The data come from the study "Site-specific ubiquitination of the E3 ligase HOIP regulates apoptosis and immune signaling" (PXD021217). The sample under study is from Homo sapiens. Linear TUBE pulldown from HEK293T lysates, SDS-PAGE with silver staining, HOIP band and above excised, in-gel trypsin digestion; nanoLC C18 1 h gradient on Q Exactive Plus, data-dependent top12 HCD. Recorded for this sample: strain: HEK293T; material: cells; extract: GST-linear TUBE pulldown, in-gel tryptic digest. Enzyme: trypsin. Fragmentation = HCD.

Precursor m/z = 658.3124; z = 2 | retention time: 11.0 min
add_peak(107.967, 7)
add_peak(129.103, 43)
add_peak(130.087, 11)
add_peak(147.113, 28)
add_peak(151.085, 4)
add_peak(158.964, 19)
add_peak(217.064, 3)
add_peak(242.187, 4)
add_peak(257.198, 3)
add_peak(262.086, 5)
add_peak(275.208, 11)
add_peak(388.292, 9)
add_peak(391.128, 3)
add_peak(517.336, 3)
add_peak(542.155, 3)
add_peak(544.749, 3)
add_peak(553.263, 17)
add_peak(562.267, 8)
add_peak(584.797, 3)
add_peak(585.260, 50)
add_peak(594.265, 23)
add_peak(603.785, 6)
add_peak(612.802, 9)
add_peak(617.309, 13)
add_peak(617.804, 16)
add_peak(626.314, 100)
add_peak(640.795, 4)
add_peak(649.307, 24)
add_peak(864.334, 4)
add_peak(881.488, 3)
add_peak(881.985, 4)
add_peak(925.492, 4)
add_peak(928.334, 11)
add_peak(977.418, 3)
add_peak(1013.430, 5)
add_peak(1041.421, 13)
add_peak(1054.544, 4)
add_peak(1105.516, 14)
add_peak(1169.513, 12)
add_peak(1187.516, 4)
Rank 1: M[Oxidation]NEEKEELKK with a sodium ion in place of a proton (+21.982 Da); the site is not settled (strong)
Precursor neutral mass: 1314.610 Da
Ion assignments:
add_peak(107.967, 7) ?
add_peak(129.103, 43) y1-H2O
add_peak(130.087, 11) y1-NH3
add_peak(147.113, 28) y1
add_peak(151.085, 4) ?
add_peak(158.964, 19) ?
add_peak(217.064, 3) ?
add_peak(242.187, 4) ?
add_peak(257.198, 3) y2-H2O
add_peak(262.086, 5) b2
add_peak(275.208, 11) y2
add_peak(388.292, 9) y3
add_peak(391.128, 3) b3
add_peak(517.336, 3) y4
add_peak(542.155, 3) b4
add_peak(544.749, 3) ?
add_peak(553.263, 17) ?
add_peak(562.267, 8) ?
add_peak(584.797, 3) y9^2
add_peak(585.260, 50) b9^2
add_peak(594.265, 23) ?
add_peak(603.785, 6) ?
add_peak(612.802, 9) ?
add_peak(617.309, 13) ?
add_peak(617.804, 16) ?
add_peak(626.314, 100) precursor-CH4SO^2
add_peak(640.795, 4) ?
add_peak(649.307, 24) precursor-H2O^2
add_peak(864.334, 4) b7-CH4SO
add_peak(881.488, 3) ?
add_peak(881.985, 4) ?
add_peak(925.492, 4) y7
add_peak(928.334, 11) b7
add_peak(977.418, 3) b8-CH4SO
add_peak(1013.430, 5) a8
add_peak(1041.421, 13) b8
add_peak(1054.544, 4) y8
add_peak(1105.516, 14) b9-CH4SO
add_peak(1169.513, 12) b9
add_peak(1187.516, 4) ?